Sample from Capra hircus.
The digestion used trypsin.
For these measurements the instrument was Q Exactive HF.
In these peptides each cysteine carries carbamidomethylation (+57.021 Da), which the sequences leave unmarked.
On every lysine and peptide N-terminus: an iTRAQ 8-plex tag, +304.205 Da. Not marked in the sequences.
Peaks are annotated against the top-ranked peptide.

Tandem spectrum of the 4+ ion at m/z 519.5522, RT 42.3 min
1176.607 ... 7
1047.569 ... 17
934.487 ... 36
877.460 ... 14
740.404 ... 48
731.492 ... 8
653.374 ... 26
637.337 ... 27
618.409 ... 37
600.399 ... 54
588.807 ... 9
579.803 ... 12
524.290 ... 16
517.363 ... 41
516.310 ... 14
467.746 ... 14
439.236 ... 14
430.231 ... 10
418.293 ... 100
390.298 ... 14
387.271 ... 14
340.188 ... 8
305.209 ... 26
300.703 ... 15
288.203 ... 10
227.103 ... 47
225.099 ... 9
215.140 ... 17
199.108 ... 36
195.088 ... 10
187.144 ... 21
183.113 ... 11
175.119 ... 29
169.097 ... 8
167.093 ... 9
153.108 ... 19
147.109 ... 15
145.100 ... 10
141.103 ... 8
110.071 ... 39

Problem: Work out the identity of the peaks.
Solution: b1 (418.293), b3-H2O (600.399), y6 (740.404), int PE (227.103), b2 (517.363), imm(H) (110.071), b3 (618.409), int PE-CO (199.108), y8 (934.487), y1 (175.119), y11++ (637.337), y5 (653.374), int TL-CO (187.144), y9 (1047.569), int TL (215.140), y9++ (524.290), y7++ (439.236), y4 (516.310), a1 (390.298), y8++ (467.746), y7 (877.460), y3 (387.271), y10-H2O++ (579.803), y7-H2O++ (430.231), y2 (288.203), int GH (195.088), y10++ (588.807), int HS (225.099), int GH-CO (167.093), int AP (169.097), b4 (731.492), int AP-CO (141.103), int PEL (340.188), y10 (1176.607)

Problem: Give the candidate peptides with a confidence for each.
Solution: IVTLAPELGHSHEVIR
Confidence: 0.99

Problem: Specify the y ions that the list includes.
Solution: y1, y2, y3, y4, y5, y6, y7, y8, y9, y10 and y11.